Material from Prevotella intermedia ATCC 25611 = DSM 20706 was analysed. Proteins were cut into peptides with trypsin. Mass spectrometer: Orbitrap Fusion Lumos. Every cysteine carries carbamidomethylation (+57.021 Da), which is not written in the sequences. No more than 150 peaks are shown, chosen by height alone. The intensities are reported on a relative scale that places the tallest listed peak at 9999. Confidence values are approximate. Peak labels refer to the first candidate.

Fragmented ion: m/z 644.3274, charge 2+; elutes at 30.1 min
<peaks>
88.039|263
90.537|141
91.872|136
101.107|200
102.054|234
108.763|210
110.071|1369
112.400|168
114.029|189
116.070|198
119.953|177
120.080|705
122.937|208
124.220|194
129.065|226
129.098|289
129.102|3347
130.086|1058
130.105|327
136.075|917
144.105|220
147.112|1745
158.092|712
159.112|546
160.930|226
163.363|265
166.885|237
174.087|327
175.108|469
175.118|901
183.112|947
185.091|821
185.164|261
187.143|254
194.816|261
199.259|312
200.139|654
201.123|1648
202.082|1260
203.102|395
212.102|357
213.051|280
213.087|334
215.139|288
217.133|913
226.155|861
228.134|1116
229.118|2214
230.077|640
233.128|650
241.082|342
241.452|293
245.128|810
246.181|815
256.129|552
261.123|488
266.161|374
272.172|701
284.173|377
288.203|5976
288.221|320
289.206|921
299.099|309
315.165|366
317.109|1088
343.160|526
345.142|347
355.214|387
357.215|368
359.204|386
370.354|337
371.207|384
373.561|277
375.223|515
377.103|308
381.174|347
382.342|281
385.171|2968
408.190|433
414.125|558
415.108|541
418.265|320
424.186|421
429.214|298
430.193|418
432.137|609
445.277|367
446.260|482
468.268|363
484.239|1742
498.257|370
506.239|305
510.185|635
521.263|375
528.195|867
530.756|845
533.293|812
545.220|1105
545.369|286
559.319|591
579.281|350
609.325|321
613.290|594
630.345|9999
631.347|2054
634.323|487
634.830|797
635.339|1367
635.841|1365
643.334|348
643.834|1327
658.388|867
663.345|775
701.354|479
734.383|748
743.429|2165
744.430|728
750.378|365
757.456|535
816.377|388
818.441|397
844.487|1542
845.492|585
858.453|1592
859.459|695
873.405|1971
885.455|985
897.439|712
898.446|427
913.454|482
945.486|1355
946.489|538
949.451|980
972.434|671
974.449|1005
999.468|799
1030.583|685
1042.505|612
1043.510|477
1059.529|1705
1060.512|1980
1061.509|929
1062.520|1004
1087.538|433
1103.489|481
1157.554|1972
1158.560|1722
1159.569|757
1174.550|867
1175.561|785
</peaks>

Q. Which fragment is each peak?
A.
ion	m/z
y1 +K	147.112
y2 +V	246.181
y3 +E	375.223
y4 +A	446.260
y5 +S	533.293
y6 +P	630.345
y7 +I	743.429
y8 +D	858.453
y9 +S	945.486
y10 +N	1059.529
y11 +D	1174.550
b2 +LD	229.118
b3 +N	343.160
b4 +S	430.193
b5 +D	545.220
y1-H2O	129.102
y1-NH3	130.086
y3-H2O	357.215
y10-NH3	1042.505
y10-H2O^2+	521.263
b5-NH3	528.195
a2	201.123
a3	315.165
internal-PSA	256.129
internal-DNS-H2O	299.099
internal-DNS	317.109
internal-PSAE	385.171
internal-DNSD	432.137
internal-PSAEV	484.239
Imm-D	88.039
Imm-K	101.107
Imm-E	102.054
y1-H2O 13C	130.105
y6 13C	631.347
y7 13C	744.430
y8 13C	859.459
y9 13C	946.489
y10-NH3 13C	1043.510
y11 13C	1175.561

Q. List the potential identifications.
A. LDNSDIPSAEVK
ID confidence: near certain
Likely also present: TTLTGDDNLSPR (2+), giving y1 175.118, b2 203.102, y2 272.172, y3 359.204, y6 701.354, y7 816.377, y8 873.405, y9 974.449, y10 1087.538